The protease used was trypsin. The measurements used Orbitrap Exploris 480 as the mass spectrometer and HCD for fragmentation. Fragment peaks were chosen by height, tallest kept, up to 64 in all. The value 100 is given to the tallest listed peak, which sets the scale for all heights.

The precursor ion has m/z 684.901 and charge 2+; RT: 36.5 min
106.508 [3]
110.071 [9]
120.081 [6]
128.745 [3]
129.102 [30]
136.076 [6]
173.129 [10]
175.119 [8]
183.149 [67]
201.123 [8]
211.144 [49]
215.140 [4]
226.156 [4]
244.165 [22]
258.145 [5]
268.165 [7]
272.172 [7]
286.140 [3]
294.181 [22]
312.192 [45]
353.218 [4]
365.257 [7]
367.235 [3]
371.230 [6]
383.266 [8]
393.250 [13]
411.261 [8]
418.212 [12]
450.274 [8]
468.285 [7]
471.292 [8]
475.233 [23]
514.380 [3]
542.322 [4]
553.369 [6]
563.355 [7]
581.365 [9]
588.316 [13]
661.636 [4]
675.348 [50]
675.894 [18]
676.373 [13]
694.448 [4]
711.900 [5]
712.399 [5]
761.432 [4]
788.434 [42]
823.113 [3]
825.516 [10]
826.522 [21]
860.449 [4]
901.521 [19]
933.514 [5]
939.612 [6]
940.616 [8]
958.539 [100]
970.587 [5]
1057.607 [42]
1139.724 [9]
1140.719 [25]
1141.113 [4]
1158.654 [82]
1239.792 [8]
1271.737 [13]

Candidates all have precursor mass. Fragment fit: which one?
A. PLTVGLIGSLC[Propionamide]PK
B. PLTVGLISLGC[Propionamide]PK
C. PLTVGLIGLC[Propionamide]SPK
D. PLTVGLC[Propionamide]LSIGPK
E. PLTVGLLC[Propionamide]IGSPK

PLTVGLISLGC[Propionamide]PK, option B. Matched b and y ions stand at 15 for A, 17 for B, 14 for C, 12 for D and 14 for E.

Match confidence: high
Peaks accounted for: y1-18 = 129.102; internal TV-28 = 173.129; a2 = 183.149; internal TV = 201.123; b2 = 211.144; internal LT = 215.140; y2-18 = 226.156; y2 = 244.165; internal TVG = 258.145; b3-18 = 294.181; b3 = 312.192; internal LTVG = 371.230; a4 = 383.266; b4-18 = 393.250; b4 = 411.261; y3 = 418.212; b5-18 = 450.274; b5 = 468.285; y4 = 475.233; a6 = 553.369; b6-18 = 563.355; b6 = 581.365; y5 = 588.316; y6 = 675.348; parent-18(2+) = 675.894; b7 = 694.448; y7 = 788.434; y8 = 901.521; y9 = 958.539; y10 = 1057.607; y11 = 1158.654; y12 = 1271.737